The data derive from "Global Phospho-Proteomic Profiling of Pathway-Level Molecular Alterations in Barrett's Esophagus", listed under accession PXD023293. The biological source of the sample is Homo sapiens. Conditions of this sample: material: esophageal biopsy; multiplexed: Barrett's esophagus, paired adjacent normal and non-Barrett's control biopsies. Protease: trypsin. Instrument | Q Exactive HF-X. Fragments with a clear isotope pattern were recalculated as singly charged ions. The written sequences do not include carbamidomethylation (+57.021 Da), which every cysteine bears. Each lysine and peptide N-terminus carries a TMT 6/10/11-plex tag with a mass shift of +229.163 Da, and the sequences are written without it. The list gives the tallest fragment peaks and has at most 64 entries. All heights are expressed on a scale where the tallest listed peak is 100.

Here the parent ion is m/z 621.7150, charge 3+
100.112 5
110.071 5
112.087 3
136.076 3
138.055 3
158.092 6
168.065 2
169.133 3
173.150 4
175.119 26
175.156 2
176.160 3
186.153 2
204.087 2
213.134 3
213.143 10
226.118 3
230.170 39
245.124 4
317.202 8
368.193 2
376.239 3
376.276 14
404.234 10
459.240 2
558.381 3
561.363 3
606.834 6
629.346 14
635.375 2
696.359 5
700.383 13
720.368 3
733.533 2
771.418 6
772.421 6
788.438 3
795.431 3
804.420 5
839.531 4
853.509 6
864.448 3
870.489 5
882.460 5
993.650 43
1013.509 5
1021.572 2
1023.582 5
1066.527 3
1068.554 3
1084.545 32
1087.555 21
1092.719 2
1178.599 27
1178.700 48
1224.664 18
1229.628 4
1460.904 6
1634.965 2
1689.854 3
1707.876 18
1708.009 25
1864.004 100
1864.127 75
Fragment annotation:
  376.276 y1 +K
  733.533 y2 +K
  993.650 y4 +PY
  1092.719 y5 +V
  317.202 b1 +S
  404.234 b2 +S
  629.346 b4 +PQ
  700.383 b5 +A
  771.418 b6 +A
  870.489 b7 +V
  376.239 a2
  136.076 immonium Y
  230.170 tag ion
  772.421 b6 iso1
Matches:
  SSPQAAVPYKK, probability 99%
PTMs: only the fixed ones; Mass error: -0.1 ppm; Matched intensity: 24%; Bonds covered: 8 of 10; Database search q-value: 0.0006; Organism: Homo sapiens; Neutral mass: 1862.123 Da